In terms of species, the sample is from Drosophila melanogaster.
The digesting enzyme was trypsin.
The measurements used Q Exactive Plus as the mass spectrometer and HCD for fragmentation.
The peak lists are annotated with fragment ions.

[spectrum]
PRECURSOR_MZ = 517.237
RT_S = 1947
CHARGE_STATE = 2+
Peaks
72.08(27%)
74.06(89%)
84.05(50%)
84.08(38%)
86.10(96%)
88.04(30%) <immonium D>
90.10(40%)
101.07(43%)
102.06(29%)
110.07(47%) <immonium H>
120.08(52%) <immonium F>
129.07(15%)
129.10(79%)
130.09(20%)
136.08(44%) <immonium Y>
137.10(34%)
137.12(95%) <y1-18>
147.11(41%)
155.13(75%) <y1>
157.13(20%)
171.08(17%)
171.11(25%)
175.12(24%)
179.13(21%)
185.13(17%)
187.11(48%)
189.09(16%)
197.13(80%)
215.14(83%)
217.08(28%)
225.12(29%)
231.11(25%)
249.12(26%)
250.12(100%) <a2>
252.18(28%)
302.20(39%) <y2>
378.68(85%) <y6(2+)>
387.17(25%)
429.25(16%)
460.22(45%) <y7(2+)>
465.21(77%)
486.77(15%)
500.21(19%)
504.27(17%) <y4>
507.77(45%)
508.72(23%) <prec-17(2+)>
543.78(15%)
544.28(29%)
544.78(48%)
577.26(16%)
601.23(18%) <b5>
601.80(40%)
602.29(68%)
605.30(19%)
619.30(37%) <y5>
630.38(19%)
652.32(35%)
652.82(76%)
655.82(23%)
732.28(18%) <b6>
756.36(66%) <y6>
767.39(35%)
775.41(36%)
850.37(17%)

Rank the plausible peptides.
- NYHDAMFK(+8): 0.99

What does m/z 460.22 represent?
m/z 460.22 is assigned as y7(2+), that is, the last 7 residues (YHDAMFK), charge 2+.

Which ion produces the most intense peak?
The peak at m/z 250.12 is the ion a2, which here means the first 2 residues (NY), charge 1+, minus CO.

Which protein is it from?
Eukaryotic translation initiation factor 3 subunit L (eIF3l, Q9VTU4), residues 365 to 372.

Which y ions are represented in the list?
y1, y2, y4, y5, y6 and y7.